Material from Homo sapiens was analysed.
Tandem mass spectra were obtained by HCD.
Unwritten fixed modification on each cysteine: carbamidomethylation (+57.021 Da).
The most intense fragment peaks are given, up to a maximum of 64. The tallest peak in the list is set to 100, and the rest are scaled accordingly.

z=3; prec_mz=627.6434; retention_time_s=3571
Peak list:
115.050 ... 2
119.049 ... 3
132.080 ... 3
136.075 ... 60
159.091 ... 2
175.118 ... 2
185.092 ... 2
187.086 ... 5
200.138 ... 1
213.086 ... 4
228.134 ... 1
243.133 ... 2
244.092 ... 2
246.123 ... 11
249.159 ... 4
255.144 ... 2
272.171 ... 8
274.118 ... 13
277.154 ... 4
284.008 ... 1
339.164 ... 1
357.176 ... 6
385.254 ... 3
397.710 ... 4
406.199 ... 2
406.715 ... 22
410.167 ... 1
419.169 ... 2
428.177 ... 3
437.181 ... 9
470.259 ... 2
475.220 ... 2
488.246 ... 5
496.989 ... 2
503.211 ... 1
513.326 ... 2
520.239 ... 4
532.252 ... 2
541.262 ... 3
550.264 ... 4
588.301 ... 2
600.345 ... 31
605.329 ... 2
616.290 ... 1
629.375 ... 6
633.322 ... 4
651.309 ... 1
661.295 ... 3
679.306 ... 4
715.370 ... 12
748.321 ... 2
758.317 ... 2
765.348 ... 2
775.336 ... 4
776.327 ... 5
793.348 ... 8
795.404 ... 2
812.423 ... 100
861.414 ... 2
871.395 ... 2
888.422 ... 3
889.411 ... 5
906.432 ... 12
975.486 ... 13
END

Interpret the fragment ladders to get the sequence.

For precursor m/z 627.6434 and charge 3+: neutral mass 1879.908 Da.

y-ion ladder, read starting at the C-terminus, from H2O plus a proton (19.018):
y1 175.118: +156.100 = R
y2 272.171: +97.053 = P
y3 385.254: +113.083 = L/I
y5 600.345: +215.091 = maybe N + T, or Q + S; order not shown
y6 715.370: +115.025 = D
y7 812.423: +97.053 = P
y8 975.486: +163.063 = Y
From the last y ion up to MH+: 905.43 = an unresolved gap

b series, read from the N-terminus, starting from a proton (1.007):
b2 274.118: +273.111 = maybe C(+57.02) + L/I, or S + W; order not shown
b3 437.181: +163.063 = Y
b4 550.264: +113.083 = L/I
b5 679.306: +129.042 = E
b6 793.348: +114.042 = N
b7 906.432: +113.084 = L/I

These singly charged ions give only part of the sequence: (273.111 Da)YLENLYPD(215.091 Da)LPR. L stands for leucine or isoleucine, which have the same mass.

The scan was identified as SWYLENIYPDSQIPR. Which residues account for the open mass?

273.111: SW, 273.111 by calculation
215.091: SQ, 215.091 by calculation
Peptide mass: 1879.910 Da (calculated).

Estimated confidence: 99%
Interpreted peaks: [(136.08, "Imm-Y"), (159.09, "Imm-W"), (175.12, "y1"), (185.09, "internal PD-CO"), (200.14, "internal NI-CO"), (213.09, "internal PD"), (228.13, "internal NI"), (243.13, "internal LE"), (244.09, "internal EN"), (246.12, "a2"), (249.16, "internal YL-CO"), (255.14, "y2-NH3"), (272.17, "y2"), (274.12, "b2"), (277.15, "internal YL"), (339.16, "internal LEN-H2O"), (357.18, "internal LEN"), (385.25, "y3"), (397.71, "y7-H2O 2+"), (406.20, "internal YLE"), (406.72, "y7 2+"), (419.17, "b3-H2O"), (428.18, "internal PDSQ"), (437.18, "b3"), (470.26, "internal LENI"), (488.25, "y8 2+"), (520.24, "internal YLEN"), (532.25, "b4-H2O"), (541.26, "internal PDSQI"), (550.26, "b4"), (600.35, "y5"), (651.31, "a5"), (661.30, "b5-H2O"), (679.31, "b5"), (715.37, "y6"), (775.34, "b6-H2O"), (776.33, "b6-NH3"), (793.35, "b6"), (795.40, "y7-NH3"), (812.42, "y7"), (888.42, "b7-H2O"), (889.41, "b7-NH3"), (906.43, "b7"), (975.49, "y8")]